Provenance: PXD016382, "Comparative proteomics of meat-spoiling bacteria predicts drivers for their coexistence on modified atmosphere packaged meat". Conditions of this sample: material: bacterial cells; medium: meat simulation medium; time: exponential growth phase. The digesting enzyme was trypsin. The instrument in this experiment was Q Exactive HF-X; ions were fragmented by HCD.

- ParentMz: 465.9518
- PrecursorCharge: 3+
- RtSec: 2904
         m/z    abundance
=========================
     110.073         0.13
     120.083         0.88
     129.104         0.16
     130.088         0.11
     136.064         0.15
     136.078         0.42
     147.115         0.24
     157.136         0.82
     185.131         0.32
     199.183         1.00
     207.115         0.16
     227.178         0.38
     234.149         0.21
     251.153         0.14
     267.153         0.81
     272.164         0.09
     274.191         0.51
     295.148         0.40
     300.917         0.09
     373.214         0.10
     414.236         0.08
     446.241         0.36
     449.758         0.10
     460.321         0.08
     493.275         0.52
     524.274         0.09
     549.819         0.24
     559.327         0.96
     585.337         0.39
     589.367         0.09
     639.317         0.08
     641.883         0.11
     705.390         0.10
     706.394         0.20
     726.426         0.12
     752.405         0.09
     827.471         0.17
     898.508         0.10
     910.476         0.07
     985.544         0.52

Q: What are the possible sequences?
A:
- ILAISATHELLSK | 0.99

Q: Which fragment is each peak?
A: 110.073 imm(H), 129.104 y1-H2O, 130.088 y1-NH3, 147.115 y1, 199.183 a2, 227.178 b2, 234.149 y2, 272.164 internal AIS, 373.214 internal ISAT, 414.236 y7²⁺, 449.758 y8²⁺, 460.321 y4, 493.275 y9²⁺, 549.819 y10²⁺, 585.337 y11²⁺, 589.367 y5, 641.883 y12²⁺, 726.426 y6, 827.471 y7, 898.508 y8, 985.544 y9

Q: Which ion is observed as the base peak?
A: The peak at m/z 199.183 is a2: the first 2 residues (IL), charge 1+, minus CO.